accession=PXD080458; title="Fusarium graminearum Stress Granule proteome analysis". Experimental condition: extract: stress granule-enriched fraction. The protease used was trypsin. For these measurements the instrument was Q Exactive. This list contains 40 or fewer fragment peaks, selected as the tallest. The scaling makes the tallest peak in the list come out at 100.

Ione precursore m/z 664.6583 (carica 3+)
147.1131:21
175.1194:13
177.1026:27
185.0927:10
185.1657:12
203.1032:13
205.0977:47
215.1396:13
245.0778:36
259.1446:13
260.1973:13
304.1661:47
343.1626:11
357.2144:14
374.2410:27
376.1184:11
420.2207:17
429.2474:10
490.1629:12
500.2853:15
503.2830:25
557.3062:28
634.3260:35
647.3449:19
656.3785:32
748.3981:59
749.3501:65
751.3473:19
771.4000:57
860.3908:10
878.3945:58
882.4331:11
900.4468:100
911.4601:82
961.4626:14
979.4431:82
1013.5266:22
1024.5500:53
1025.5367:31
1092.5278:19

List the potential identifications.
KQATAGVDELTEDMENLK (confidence 0.99)

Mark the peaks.
* 900.4468 = b9
* 979.4431 = y8
* 749.3501 = y6
* 878.3945 = y7
* 771.4000 = b8
* 245.0778 = int. DE
* 634.3260 = y5
* 656.3785 = b7
* 557.3062 = b6
* 374.2410 = y3
* 503.2830 = y4
* 1013.5266 = b10
* 147.1131 = y1
* 1092.5278 = y9
* 500.2853 = b5
* 357.2144 = y3-NH3
* 215.1396 = int. LT
* 260.1973 = y2
* 490.1629 = int. DMEN
* 882.4331 = b9-H2O
* 343.1626 = int. AGVD
* 376.1184 = int. EDM
* 860.3908 = y7-H2O
* 429.2474 = b4

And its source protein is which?
Casein kinase substrate phosphoprotein PP28 domain-containing protein (FUG_LOCUS356337, A0A2H3FWK7, Gibberella zeae), residues 143 to 160.